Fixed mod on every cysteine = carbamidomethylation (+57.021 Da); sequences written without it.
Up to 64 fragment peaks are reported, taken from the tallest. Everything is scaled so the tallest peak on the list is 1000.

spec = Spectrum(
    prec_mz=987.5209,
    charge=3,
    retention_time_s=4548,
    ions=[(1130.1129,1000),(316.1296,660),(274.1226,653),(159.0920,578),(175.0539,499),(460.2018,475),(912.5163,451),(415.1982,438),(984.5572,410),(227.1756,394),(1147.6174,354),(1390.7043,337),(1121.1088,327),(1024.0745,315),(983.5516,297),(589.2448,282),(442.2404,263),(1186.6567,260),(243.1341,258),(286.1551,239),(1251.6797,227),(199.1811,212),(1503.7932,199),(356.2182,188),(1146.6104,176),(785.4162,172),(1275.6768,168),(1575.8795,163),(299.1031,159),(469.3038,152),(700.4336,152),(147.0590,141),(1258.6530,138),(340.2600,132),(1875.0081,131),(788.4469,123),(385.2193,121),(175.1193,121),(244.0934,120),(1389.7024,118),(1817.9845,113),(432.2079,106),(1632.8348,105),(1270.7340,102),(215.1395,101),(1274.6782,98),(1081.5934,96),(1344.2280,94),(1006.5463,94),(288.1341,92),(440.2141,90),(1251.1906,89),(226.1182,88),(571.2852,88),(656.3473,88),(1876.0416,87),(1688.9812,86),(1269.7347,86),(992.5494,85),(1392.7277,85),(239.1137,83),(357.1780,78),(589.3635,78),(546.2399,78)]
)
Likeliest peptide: [Carbamyl]-MVWEIPDGGLMLPLREPVVTLEGHTK
Confidence in the match: high
Chemical formula: C133H214N34O38S2 | Matched intensity: 59% | Bonds covered: 14 of 25 | Organism: Homo sapiens | Neutral mass: 2959.541 Da | Order not fixed by the main ion series: G8-M11, P13-P17, T20-L21, H24-K26
Fragment annotation: a1 147.0590 | immonium W 159.0920 | b1 175.0539 | TL internal 215.1395 | HT internal 239.1137 | EI internal 243.1341 | b2 274.1226 | VW internal 286.1551 | WE-CO internal 288.1341 | WE internal 316.1296 | y3 385.2193 | VWE internal 415.1982 | a3 432.2079 | PDGGL internal 440.2141 | y4 442.2404 | b3 460.2018 | y5 571.2852 | b4 589.2448 | y7 785.4162 | y14 2+ 788.4469 | y9 983.5516 | y19 2+ 1024.0745 | y20 2+ 1081.5934 | y21-H2O 2+ 1121.1088 | y21 2+ 1130.1129 | y22 2+ 1186.6567 | y24 2+ 1344.2280 | y14 1575.8795 | y15 1688.9812

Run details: Biological source: Homo sapiens. Experimental condition: clinical group: histologically normal; time: adult; material: monocytes; extract: basic reversed-phase peptide fractionation; method: basic reversed-phase fractionation, LTQ Orbitrap Elite; fraction: 02. Peptide fragmentation: HCD.